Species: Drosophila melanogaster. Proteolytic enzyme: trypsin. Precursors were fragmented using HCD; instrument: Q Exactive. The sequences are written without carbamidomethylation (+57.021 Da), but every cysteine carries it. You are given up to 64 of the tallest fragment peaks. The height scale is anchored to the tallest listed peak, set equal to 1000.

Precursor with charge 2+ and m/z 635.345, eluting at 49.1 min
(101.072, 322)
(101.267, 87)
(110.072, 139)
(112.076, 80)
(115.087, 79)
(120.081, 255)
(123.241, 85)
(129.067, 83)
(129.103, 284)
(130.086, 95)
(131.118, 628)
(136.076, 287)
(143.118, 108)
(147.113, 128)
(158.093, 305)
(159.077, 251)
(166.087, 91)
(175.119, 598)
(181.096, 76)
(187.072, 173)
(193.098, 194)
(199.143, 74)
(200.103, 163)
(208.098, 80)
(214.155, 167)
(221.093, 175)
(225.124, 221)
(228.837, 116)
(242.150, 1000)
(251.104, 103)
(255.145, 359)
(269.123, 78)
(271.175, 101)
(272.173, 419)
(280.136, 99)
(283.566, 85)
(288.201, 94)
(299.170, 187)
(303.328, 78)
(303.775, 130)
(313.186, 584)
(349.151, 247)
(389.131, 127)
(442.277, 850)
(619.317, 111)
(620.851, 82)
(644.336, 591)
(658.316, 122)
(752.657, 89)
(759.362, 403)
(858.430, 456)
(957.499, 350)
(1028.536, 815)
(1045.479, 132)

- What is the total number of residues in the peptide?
  Residue count: 12.

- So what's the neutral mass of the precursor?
  The calculation (m/z − 1.00728) × 2 returns 1268.675 Da.

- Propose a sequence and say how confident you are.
  IQAVVDSDAVPR (prob. 99%)

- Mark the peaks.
  101.072 [imm(Q)] | 158.093 [y1-NH3] | 159.077 [DA-CO internal] | 175.119 [y1] | 187.072 [DA internal] | 199.143 [VV internal] | 200.103 [QA internal] | 214.155 [a2] | 225.124 [b2-NH3] | 242.150 [b2] | 255.145 [y2-NH3] | 272.173 [y2] | 299.170 [QAV internal] | 313.186 [b3] | 389.131 [DSDA internal] | 442.277 [y4] | 644.336 [y6] | 759.362 [y7] | 858.430 [y8] | 957.499 [y9] | 1028.536 [y10]

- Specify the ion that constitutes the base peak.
  The m/z 242.150 peak is b2, meaning the first 2 residues (IQ), charge 1+.

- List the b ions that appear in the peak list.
  b2 and b3.